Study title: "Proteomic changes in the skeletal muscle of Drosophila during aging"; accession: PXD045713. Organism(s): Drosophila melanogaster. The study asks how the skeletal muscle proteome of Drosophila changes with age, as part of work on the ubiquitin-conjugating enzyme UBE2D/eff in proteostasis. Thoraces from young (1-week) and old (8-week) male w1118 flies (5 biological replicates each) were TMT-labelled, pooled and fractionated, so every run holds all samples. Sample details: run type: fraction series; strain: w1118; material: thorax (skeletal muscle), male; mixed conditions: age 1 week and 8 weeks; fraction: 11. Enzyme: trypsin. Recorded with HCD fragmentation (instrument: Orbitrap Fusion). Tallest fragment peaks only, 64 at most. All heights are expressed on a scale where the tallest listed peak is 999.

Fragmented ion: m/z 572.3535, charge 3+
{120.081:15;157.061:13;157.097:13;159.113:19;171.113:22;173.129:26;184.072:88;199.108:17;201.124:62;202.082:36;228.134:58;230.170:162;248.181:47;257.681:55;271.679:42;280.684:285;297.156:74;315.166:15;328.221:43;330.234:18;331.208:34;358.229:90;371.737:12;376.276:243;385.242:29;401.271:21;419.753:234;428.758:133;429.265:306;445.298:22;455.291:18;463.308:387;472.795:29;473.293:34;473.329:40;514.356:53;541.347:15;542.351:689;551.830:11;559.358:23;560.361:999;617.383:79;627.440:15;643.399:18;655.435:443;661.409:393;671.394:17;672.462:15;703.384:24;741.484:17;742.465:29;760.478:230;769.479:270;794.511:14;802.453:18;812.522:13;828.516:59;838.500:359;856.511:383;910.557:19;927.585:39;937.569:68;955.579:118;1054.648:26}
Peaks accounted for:
| m/z | ion |
|---|---|
| 376.28 | y1+ |
| 463.31 | y2+ |
| 560.36 | y3+ |
| 280.68 | y3++ |
| 661.41 | y4+ |
| 331.21 | y4++ |
| 760.48 | y5+ |
| 358.23 | b1+ |
| 429.27 | b2+ |
| 542.35 | b3+ |
| 655.44 | b4+ |
| 769.48 | b5+ |
| 856.51 | b6+ |
| 955.58 | b7+ |
| 1054.65 | b8+ |
| 445.30 | y2-H2O+ |
| 271.68 | y3-H2O++ |
| 643.40 | y4-H2O+ |
| 742.47 | y5-H2O+ |
| 371.74 | y5-H2O++ |
| 838.50 | b6-H2O+ |
| 937.57 | b7-H2O+ |
| 330.23 | a1+ |
| 401.27 | a2+ |
| 514.36 | a3+ |
| 627.44 | a4+ |
| 741.48 | a5+ |
| 828.52 | a6+ |
| 927.59 | a7+ |
| 171.11 | internal TP-CO |
| 173.13 | internal VT-CO |
| 184.07 | internal NS-H2O |
| 199.11 | internal TP |
| 201.12 | internal VT |
| 202.08 | internal NS |
| 228.13 | internal LN |
| 297.16 | internal LNS-H2O |
| 315.17 | internal LNS |
| 230.17 | intact tag |
Candidate peptides: {"(tmt)-QAILNSVVTPSK(tmt)": "secure, 99%"}
Chemical formula: C71[13C]8H137N17[15N]2O22
Calculated monoisotopic mass: 1714.0395 Da
Precursor mass error: -0.5 ppm
From protein: FI17814p1 (plx, E1JJ52)
Location: 816-827
Neutral mass: 1714.039 Da
Residues the ladder does not order: none